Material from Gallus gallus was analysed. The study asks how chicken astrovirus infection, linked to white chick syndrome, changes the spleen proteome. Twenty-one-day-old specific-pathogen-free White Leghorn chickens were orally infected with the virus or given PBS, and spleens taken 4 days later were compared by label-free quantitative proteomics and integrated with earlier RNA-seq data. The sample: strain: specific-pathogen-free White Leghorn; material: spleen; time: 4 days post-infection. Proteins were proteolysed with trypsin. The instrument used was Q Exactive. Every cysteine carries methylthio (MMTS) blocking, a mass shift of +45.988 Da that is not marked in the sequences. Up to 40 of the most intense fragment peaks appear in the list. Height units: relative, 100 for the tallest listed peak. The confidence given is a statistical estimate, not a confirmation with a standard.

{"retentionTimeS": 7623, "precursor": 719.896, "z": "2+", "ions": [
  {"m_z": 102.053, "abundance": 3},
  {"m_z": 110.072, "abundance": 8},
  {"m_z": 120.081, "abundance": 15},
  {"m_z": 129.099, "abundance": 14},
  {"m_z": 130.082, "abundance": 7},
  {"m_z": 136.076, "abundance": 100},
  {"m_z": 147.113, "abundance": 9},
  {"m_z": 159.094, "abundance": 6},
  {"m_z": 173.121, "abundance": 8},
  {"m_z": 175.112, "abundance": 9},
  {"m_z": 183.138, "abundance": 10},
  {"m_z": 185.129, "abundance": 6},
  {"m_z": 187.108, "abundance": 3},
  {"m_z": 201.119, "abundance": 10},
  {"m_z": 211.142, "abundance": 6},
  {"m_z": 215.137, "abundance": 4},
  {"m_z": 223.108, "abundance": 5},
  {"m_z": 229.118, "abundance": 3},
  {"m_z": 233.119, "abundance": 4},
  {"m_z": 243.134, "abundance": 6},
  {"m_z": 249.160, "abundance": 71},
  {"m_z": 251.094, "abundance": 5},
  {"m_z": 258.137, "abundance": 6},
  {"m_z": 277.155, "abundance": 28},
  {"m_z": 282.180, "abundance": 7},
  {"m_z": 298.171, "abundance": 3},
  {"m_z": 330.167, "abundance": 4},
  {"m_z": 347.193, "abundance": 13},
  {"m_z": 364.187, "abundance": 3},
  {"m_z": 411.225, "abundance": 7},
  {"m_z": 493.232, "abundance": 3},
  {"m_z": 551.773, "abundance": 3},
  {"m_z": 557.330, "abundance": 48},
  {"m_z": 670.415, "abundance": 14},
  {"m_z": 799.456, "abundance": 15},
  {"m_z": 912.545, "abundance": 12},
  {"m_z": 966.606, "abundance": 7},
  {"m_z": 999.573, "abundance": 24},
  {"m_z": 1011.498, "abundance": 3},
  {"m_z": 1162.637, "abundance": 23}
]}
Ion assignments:
- 147.113: y1
- 347.193: y3
- 557.330: y5
- 670.415: y6
- 799.456: y7
- 912.545: y8
- 999.573: y9
- 1162.637: y10
- 277.155: b2
- 330.167: y3-NH3
- 249.160: a2
- 185.129: IA internal
- 215.137: LE-CO internal
- 243.134: LE internal
- 282.180: PIA internal
- 364.187: LYS internal
- 411.225: PIAE internal
- 493.232: YSLE internal
- 136.076: Y immonium
Possible identities:
#1 YLYSLELPIAEK | 99%
Modifications: none
Bonds covered: 8 of 11
Source protein: Monofunctional C1-tetrahydrofolate synthase, mitochondrial (MTHFD1L, A0A8V0XSP4)
Residues: 818-829
Species: Gallus gallus
Observed mass: 1437.777 Da